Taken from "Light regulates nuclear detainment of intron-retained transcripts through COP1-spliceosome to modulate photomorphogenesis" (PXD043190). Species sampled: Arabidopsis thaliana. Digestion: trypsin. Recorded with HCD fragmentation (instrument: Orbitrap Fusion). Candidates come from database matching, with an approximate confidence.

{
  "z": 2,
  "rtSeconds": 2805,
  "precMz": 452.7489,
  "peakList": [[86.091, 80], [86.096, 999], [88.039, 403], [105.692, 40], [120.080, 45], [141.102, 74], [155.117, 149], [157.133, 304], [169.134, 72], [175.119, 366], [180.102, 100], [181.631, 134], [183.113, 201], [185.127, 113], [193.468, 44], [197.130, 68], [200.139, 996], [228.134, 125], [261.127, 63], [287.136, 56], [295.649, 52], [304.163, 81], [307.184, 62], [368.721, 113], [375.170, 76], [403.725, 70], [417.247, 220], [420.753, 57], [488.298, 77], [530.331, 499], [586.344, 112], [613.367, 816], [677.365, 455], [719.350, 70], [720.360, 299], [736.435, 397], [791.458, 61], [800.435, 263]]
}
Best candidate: NIM[Oxidation]ILER, probability 99%
PTMs: oxidation on M3
Molecular formula: C38H69N11O12S
Error: -1.7 ppm
Precursor neutral mass: 903.483 Da
Ions assigned: [(175.119, "y(1)"), (304.163, "y(2)"), (417.247, "y(3)"), (530.331, "y(4)"), (677.365, "y(5)"), (228.134, "b(2)"), (375.170, "b(3)"), (287.136, "y(2)-NH3"), (613.367, "y(5)-CH4SO"), (200.139, "a(2)"), (420.753, "precursor-CH4SO^2"), (261.127, "int IM[Oxidation]"), (86.096, "imm L/I")]